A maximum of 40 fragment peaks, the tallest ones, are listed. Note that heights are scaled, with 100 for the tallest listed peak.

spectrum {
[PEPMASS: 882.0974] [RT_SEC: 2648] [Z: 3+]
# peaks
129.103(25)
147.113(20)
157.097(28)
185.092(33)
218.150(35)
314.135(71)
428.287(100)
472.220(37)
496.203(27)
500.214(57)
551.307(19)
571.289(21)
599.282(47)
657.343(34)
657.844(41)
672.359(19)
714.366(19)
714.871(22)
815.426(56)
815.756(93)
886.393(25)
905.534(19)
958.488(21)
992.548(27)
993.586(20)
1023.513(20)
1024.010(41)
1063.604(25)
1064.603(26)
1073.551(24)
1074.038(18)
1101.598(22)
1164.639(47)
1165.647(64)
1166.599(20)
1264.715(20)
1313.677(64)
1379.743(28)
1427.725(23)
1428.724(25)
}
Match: SPEWVMNM(ox)ILNPDGMLKEDPIAK
Confidence in the match: 0.80
Close rivals: SPEWVM(ox)NMILNPDGMLKEDPIAK (confidence 0.20)
Protein's organism: Cellulophaga lytica
Observed mass: 2643.270 Da
Peak annotations, assuming the first: y4 (428.287), b3 (314.135), y12 (1313.677), b4 (500.214), b5 (599.282), y18++ 13C (1024.010), y12++ 13C (657.844), a4 (472.220), y2 (218.150), y12++ (657.343), b2 (185.092), a2 (157.097), y1-H2O (129.103), y13 13C (1428.724), y13 (1427.725), y13++ 13C (714.871), y10 (1101.598), a5 (571.289), y18++ (1023.513), y1 (147.113), y6 (672.359), y10++ (551.307), y13++ (714.366)

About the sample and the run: Species in the dataset: Cellulophaga lytica and Pseudosulfitobacter pseudonitzschiae. The study examines how coculture on agar affects the proteomes of the marine bacteria Pseudosulfitobacter pseudonitzschiae SW and Cellulophaga lytica PlyA2, which interact through microbial hitchhiking. Monocultures of each strain and cocultures were grown on rich marine agar, with four biological replicate plates per condition, and analysed by label-free shotgun proteomics. Experimental condition: material: cells from agar colonies; medium: RMAR agar (1.2% agar). The protein sample was treated with trypsin for digestion. MS instrument: Orbitrap Exploris 480 | fragmentation: HCD.